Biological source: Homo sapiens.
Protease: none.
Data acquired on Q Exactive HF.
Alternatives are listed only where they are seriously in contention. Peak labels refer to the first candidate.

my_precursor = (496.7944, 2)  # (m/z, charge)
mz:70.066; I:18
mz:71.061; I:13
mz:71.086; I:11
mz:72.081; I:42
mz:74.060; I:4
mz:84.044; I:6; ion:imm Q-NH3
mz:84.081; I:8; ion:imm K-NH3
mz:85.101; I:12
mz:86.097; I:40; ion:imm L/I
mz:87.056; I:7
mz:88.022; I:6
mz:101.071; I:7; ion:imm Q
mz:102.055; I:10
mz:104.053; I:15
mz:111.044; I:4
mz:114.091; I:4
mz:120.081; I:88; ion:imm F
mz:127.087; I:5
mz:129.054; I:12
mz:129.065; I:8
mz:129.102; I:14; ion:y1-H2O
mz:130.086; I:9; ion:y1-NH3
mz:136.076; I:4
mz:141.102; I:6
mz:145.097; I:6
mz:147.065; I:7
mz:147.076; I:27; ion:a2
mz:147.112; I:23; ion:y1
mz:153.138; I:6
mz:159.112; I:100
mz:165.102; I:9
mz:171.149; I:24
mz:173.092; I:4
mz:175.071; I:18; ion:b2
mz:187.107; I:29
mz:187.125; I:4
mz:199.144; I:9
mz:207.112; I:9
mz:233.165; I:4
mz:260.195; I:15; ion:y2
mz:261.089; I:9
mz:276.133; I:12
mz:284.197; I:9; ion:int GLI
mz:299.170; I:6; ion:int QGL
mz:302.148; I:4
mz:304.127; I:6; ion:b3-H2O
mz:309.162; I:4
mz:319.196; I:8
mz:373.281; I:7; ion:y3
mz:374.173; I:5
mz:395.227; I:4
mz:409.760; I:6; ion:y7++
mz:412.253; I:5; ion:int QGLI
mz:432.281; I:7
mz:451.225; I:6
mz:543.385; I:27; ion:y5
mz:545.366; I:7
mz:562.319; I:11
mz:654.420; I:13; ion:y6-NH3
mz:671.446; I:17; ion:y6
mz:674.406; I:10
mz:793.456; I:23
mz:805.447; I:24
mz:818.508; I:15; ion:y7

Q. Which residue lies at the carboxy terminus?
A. K (lysine).

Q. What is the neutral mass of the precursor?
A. Multiplying (m/z − 1.00728) by 2 gives a neutral mass of 991.574 Da.

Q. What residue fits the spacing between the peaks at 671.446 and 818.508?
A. The residue mass of phenylalanine (F) is 147.068, which matches the gap of 147.062.

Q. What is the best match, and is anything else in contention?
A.
  SSFQGLILK: very strong, 99%

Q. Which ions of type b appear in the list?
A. b2.